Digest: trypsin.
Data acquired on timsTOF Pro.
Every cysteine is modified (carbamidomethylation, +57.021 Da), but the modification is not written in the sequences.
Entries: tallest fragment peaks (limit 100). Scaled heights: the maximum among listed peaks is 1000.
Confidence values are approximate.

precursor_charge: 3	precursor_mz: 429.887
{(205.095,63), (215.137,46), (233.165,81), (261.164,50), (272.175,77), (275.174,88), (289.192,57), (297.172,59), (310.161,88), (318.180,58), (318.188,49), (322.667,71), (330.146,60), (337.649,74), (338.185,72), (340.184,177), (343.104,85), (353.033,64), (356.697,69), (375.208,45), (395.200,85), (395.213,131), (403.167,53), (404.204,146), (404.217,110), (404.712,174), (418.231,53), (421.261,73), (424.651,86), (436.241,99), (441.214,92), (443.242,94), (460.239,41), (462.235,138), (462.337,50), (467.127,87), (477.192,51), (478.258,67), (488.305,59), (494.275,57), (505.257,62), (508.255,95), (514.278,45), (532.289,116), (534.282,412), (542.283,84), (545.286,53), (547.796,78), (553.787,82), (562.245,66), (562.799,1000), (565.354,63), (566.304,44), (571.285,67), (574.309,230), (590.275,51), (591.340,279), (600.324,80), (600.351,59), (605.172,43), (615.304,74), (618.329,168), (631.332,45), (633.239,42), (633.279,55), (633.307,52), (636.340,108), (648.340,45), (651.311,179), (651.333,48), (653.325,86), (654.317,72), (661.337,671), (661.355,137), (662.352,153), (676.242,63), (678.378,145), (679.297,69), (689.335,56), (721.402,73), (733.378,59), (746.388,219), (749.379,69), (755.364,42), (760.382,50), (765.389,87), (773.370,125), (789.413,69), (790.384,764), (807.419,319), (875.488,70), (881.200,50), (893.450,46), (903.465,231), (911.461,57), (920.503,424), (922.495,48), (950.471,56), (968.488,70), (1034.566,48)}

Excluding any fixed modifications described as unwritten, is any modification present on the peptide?
No, none.

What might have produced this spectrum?
YGFIESPYRR
Posterior probability: 99%
Alternative assignments: -

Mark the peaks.
y9(2+) 562.799; y6-NH3 790.384; y5-NH3 661.337; y7 920.503; y8(2+) 534.282; y6 807.419; y4 591.340; y7-NH3 903.465; y4-NH3 574.309; y6(2+) 404.204; y5 678.378; y6-H2O(2+) 395.200; y9-H2O(2+) 553.787; b6-H2O 679.297; y6-H2O 789.413; y3 494.275

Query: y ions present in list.
y3, y4, y5, y6, y7, y8 and y9.

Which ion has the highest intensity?
The signal at m/z 562.799 corresponds to y9(2+), namely the last 9 residues (GFIESPYRR), charge 2+.

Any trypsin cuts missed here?
1 left uncut: after R9.

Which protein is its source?
DNA-directed RNA polymerase subunit beta (rpoB, B8GZW7), residues 592 to 601.